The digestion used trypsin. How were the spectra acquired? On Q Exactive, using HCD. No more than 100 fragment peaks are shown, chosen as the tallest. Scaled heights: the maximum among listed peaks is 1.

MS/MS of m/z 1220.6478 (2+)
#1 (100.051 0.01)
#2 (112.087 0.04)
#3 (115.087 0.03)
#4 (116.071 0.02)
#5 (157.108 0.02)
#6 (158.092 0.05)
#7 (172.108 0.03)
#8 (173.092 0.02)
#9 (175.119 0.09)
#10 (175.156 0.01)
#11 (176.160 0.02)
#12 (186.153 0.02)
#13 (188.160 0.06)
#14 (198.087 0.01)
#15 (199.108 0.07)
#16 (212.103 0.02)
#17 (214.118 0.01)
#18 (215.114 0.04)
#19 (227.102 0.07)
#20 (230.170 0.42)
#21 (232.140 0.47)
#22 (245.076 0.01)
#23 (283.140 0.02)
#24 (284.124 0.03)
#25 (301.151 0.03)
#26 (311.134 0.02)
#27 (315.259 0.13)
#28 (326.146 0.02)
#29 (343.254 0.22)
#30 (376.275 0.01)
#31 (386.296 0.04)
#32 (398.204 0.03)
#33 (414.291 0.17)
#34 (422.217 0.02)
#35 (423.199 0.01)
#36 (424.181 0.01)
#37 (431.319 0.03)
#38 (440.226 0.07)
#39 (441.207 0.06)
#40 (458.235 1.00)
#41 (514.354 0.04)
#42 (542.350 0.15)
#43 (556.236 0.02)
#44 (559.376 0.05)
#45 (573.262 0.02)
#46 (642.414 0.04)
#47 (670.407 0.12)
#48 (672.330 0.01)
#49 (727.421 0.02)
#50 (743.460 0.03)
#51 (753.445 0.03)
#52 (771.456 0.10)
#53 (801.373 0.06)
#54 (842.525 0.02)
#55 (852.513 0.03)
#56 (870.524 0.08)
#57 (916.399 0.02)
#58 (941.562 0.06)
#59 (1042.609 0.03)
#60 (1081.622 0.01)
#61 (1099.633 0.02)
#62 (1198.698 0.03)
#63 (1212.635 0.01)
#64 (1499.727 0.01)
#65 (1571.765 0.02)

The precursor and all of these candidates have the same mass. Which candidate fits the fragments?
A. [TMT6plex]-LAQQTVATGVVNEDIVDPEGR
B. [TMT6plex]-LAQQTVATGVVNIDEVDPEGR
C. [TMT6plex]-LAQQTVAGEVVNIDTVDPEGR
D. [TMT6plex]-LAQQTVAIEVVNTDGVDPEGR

B, [TMT6plex]-LAQQTVATGVVNIDEVDPEGR. A count of matched b and y ions gives 16 for A, 18 for B, 13 for C and 13 for D.

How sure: 99%
Fragment ions: [(112.087, "immonium R-NH3"), (157.108, "y(1)-H2O"), (158.092, "y(1)-NH3"), (173.092, "int AT"), (175.119, "y(1)"), (199.108, "int PE-CO"), (214.118, "int VN"), (215.114, "y(2)-NH3"), (227.102, "int PE"), (230.170, "whole tag"), (232.140, "y(2)"), (245.076, "int DE"), (284.124, "int PEG"), (315.259, "a(1)"), (343.254, "b(1)"), (386.296, "a(2)"), (414.291, "b(2)"), (440.226, "y(4)-H2O"), (441.207, "y(4)-NH3"), (458.235, "y(4)"), (514.354, "a(3)"), (542.350, "b(3)"), (556.236, "y(5)-NH3"), (573.262, "y(5)"), (642.414, "a(4)"), (670.407, "b(4)"), (672.330, "y(6)"), (743.460, "a(5)"), (753.445, "b(5)-H2O"), (771.456, "b(5)"), (801.373, "y(7)"), (842.525, "a(6)"), (852.513, "b(6)-H2O"), (870.524, "b(6)"), (916.399, "y(8)"), (941.562, "b(7)"), (1042.609, "b(8)"), (1081.622, "b(9)-H2O"), (1099.633, "b(9)"), (1198.698, "b(10)"), (1499.727, "y(14)")]